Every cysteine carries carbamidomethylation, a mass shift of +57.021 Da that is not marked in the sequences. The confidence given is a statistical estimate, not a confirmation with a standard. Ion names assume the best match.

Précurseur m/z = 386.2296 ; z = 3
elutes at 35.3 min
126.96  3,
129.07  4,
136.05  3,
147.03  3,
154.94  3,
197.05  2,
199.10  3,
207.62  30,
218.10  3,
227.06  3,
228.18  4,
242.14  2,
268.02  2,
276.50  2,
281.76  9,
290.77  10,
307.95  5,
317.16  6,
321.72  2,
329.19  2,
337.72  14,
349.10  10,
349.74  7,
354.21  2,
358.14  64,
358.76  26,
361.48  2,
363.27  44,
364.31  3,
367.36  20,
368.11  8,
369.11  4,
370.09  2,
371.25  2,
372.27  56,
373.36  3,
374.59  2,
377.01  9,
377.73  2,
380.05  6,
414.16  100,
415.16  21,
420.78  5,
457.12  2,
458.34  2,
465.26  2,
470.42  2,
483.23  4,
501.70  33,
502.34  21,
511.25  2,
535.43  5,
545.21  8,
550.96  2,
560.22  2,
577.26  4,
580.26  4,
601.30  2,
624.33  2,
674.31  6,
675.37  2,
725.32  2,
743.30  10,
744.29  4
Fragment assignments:
147.03: y1 +K
218.10: y2 +A
317.16: y3 +V
414.16: y4 +P
207.62: y4++
577.26: y5 +Y
674.31: y6 +P
337.72: y6++
458.34: y8++ +KL
501.70: y9++ +S
367.36: y10+++ +P
154.94: b2 +GP
483.23: b5 +SKL
580.26: b6 +P
290.77: b6++
743.30: b7 +Y
372.27: b7++
281.76: b6-H2O++
363.27: b7-H2O++
136.05: Imm-Y
415.16: y4 M+1
675.37: y6 M+1
744.29: b7 M+1
Proposed sequence: GPSKLPYPVAK
Chance of being right: 0.99
Runners-up: none
Precursor mass error: +1.5 ppm
Matched intensity: 62%
Bond coverage: 9 of 10
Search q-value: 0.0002
Order not shown by the fragments: K4-L5

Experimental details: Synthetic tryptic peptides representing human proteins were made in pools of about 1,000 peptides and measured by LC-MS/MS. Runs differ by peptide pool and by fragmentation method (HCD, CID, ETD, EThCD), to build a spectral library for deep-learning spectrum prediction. Spectra from Orbitrap Fusion ETD, fragmentation method CID. Low-resolution MS/MS; allow 0.5 m/z on fragment masses. These are synthetic peptides, not a digest.